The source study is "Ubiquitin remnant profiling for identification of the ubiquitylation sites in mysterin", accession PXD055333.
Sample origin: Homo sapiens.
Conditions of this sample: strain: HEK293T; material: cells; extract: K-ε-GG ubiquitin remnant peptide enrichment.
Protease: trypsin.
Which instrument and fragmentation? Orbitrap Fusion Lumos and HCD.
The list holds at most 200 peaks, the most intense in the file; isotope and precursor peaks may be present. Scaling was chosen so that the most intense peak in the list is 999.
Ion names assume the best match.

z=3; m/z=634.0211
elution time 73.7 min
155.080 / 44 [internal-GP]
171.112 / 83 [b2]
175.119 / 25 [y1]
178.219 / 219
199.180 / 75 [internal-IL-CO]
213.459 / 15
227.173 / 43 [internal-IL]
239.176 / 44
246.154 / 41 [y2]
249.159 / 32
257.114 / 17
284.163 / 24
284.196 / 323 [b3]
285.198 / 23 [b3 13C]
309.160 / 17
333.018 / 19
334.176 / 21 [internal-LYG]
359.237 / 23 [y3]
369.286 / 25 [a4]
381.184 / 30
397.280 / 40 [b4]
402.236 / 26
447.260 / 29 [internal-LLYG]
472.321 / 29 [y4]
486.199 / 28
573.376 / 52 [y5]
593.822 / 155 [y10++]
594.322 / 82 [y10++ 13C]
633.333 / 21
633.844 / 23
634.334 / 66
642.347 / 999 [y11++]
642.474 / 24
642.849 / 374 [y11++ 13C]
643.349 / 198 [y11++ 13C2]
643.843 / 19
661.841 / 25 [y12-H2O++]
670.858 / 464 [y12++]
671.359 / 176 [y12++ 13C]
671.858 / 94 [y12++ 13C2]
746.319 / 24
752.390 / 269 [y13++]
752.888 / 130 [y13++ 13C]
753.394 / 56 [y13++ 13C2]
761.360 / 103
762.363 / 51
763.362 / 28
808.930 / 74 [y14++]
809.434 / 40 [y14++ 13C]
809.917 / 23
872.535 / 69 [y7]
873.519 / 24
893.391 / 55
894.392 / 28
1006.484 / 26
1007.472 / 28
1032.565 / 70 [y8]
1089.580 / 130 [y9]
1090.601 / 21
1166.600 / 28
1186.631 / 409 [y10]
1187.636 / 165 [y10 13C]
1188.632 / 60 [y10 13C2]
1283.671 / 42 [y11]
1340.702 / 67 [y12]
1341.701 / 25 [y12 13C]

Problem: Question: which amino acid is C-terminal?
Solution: R = arginine.

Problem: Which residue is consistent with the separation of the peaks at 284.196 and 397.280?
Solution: Spacing 113.084 -> leucine or isoleucine (L/I), residue mass 113.084.

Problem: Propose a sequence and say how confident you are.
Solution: {"GILLYGPPGC[Carbamidomethyl]GK[GG]TLLAR": "very strong"}

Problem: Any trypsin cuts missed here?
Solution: No, none.

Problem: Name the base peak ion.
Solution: The peak at m/z 642.347 belongs to y11++, i.e. the last 11 residues (PPGCGKTLLAR), charge 2+.

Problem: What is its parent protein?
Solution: Vesicle-fusing ATPase (NSF, P46459), residues 255 to 271.

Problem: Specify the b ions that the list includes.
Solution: b2, b3 and b4.